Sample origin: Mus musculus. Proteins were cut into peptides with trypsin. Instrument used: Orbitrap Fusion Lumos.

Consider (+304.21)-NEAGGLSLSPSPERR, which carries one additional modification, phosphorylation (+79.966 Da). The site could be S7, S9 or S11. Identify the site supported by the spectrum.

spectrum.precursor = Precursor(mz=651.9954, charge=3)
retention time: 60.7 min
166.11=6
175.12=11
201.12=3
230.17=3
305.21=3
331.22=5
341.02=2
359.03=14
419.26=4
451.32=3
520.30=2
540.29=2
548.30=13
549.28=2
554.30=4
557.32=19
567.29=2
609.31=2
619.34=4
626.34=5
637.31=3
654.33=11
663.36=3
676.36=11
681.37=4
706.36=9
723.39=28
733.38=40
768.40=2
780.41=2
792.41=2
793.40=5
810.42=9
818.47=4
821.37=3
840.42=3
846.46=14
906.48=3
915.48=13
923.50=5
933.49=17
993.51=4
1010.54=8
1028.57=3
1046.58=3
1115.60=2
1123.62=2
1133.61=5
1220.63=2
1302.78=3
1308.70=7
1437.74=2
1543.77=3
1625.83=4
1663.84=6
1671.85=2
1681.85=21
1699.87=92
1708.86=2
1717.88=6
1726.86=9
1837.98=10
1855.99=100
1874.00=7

y(6) at 821.37 and b(9) at 1133.61 can be matched with the modification on S11, but not with it on S9. On the basis of b(7) at 933.49, b(8) at 1046.58 and b(9) at 1133.61, the site that fits is S11, not S7. S11 carries the modification: (+304.21)-NEAGGLSLSPS(+79.97)PERR.

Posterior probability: 99%
Assignments: 175.12 is y(1) +R, 331.22 is y(2) +R, 166.11 is y(2)++, 557.32 is y(4) +PE, 821.37 is y(6) +PS(+79.97), 419.26 is b(1) +(+304.21)-N, 548.30 is b(2) +E, 619.34 is b(3) +A, 676.36 is b(4) +G, 733.38 is b(5) +G, 846.46 is b(6) +L, 933.49 is b(7) +S, 1046.58 is b(8) +L, 1133.61 is b(9) +S, 540.29 is y(4)-NH3, 626.34 is y(5)-H3PO4, 723.39 is y(6)-H3PO4, 810.42 is y(7)-H3PO4, 923.50 is y(8)-H3PO4, 1010.54 is y(9)-H3PO4, 1123.62 is y(10)-H3PO4, 1308.70 is y(13)-H3PO4, 1437.74 is y(14)-H3PO4, 915.48 is b(7)-H2O, 1028.57 is b(8)-H2O, 1115.60 is b(9)-H2O, 520.30 is a(2), 818.47 is a(6), 201.12 is int. LS, 305.21 is intact tag